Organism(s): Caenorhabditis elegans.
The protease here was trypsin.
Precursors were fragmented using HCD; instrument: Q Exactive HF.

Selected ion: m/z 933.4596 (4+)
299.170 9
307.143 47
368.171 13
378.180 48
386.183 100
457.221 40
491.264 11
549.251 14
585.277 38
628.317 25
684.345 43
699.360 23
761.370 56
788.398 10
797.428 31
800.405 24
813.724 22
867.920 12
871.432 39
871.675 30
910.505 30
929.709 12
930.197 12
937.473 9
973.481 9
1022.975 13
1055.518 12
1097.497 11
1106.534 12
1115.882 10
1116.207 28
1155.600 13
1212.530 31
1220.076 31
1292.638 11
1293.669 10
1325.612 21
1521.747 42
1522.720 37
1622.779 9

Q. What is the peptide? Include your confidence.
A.
#1 TFHAQVIIMNHPGQISNGYTPVLDC(+57.02)HTAHIAC(+57.02)K | near certain, 99%

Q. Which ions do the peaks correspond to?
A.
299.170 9 internal-AQV
307.143 47 y2
368.171 13 b3-H2O
378.180 48 y3
386.183 100 b3
457.221 40 b4
491.264 11 y4
549.251 14 y9++
585.277 38 b5
628.317 25 y5
684.345 43 b6
699.360 23 y6
761.370 56 y13++
788.398 10 unknown
797.428 31 b7
800.405 24 y7
813.724 22 y22+++
867.920 12 unknown
871.432 39 y31++++
871.675 30 y31++++ 13C
910.505 30 b8
929.709 12 unknown
930.197 12 unknown
937.473 9 y8
973.481 9 b18++
1022.975 13 unknown
1055.518 12 unknown
1097.497 11 y9
1106.534 12 unknown
1115.882 10 y30+++
1116.207 28 y30+++ 13C
1155.600 13 b10
1212.530 31 y10
1220.076 31 y22++
1292.638 11 b11
1293.669 10 unknown
1325.612 21 y11
1521.747 42 y13
1522.720 37 unknown
1622.779 9 y14